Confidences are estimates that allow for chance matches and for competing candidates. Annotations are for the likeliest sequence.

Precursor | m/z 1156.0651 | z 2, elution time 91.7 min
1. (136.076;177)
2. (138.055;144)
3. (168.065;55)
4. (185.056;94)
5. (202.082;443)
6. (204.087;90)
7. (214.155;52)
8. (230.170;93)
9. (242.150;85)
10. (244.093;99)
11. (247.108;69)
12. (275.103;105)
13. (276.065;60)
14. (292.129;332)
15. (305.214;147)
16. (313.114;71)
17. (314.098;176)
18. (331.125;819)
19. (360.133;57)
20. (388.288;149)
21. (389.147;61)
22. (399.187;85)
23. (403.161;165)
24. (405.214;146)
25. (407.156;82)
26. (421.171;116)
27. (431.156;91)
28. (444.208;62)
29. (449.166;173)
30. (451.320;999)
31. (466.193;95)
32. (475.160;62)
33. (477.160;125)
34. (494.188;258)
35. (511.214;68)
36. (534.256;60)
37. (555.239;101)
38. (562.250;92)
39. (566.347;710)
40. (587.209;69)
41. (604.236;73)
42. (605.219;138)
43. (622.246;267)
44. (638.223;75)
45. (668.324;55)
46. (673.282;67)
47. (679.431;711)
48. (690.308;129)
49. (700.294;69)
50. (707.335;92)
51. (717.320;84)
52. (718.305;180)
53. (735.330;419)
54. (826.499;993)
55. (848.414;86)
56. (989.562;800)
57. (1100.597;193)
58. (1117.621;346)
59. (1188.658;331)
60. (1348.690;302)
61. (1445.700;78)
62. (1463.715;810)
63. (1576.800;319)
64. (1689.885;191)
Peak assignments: y1 +K(+304.21) 451.320, y2 +D 566.347, y3 +L 679.431, y4 +F 826.499, y5 +Y 989.562, y6 +Q 1117.621, y7 +A 1188.658, y8 +C(+57.02) 1348.690, y9 +D 1463.715, y10 +I 1576.800, y11 +L 1689.885, b2 +SN 202.082, b3 +E 331.125, b4 +Y 494.188, b5 +Q 622.246, b6 +L 735.330, b7 +I 848.414, y6-NH3 1100.597, y9-H2O 1445.700, b2-NH3 185.056, b3-H2O 313.114, b3-NH3 314.098, b4-NH3 477.160, b5-H2O 604.236, b5-NH3 605.219, b6-H2O 717.320, b6-NH3 718.305, a4 466.193, a6 707.335, QL-CO internal 214.155, QL internal 242.150, NE internal 244.093, DC(+57.02) internal 276.065, YQ internal 292.129, C(+57.02)AQ internal 360.133, IDC(+57.02) internal 389.147, EYQ-H2O internal 403.161, YQL internal 405.214, NEY internal 407.156, EYQ internal 421.171, DC(+57.02)AQ internal 475.160, EYQL internal 534.256, immonium Y 136.076, tag ion 305.214
Proposed sequence: SNEYQLIDC(+57.02)AQYFLDK(+304.21) - 99%
Theoretical neutral mass: 2310.1163 Da
Precursor mass error: -0.3 ppm
Explained intensity: 87%
Cleavages seen: 14 of 15
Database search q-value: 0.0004
Measured neutral mass: 2310.116 Da
Order not fixed by the main ion series: S1-N2

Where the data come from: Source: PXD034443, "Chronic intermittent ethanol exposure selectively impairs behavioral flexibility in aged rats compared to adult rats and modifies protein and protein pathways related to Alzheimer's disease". Derived from Rattus norvegicus. Recorded for this sample: material: hippocampus; time: young adult (8 weeks old at start); tmt mix: ethanol gavage and water gavage rats; fraction: 19. Peptides were produced with trypsin as the protease. Tandem mass spectra were obtained on Q Exactive HF.